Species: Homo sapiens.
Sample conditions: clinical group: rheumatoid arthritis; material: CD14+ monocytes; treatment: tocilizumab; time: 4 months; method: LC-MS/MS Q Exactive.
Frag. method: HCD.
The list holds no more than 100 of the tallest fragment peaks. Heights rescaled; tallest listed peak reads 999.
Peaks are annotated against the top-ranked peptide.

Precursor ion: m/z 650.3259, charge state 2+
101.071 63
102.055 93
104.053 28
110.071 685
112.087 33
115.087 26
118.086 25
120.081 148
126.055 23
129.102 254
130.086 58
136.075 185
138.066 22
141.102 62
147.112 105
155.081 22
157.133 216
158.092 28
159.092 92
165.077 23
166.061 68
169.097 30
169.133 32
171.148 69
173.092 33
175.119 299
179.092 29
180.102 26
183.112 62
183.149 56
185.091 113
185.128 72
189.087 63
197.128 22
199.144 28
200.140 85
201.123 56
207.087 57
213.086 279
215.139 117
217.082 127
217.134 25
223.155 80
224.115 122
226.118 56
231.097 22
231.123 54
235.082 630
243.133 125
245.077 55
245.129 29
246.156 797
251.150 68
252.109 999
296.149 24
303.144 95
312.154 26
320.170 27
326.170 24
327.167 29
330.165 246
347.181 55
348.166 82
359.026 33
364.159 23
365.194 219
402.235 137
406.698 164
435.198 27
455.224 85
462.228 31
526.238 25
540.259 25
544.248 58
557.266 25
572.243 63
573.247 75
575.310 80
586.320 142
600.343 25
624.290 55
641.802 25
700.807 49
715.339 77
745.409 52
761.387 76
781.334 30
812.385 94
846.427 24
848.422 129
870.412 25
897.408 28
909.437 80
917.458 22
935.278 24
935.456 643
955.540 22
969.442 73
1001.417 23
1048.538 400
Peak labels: b2 = 252.109, y2 = 246.156, imm. H = 110.071, y8 = 935.456, b2-NH3 = 235.082, y9 = 1048.538, y1 = 175.119, internal LTD = 330.165, b3 = 365.194, y7 = 848.422, internal TD = 217.082, a2 = 224.115, internal LT = 215.139, imm. W = 159.092, b3-NH3 = 348.166, y5 = 575.310, internal HL-CO = 223.155, y6 = 761.387, internal HL = 251.150, internal TD-CO = 189.087, internal LS-H2O = 183.112, internal LS = 201.123, b3-H2O = 347.181, imm. R-NH3 = 112.087, y4 = 462.228, y1-NH3 = 158.092, b4-NH3 = 435.198, internal LTD-H2O = 312.154, internal LT-H2O = 197.128
Putative peptide: NHLSSWLTDAR
Confidence: firm
Modifications: none
Error: +0.4 ppm
Explained intensity: 58%
Taxon: Homo sapiens
Neutral mass: 1298.637 Da
Order not fixed by the main ion series: N1-H2, T8-D9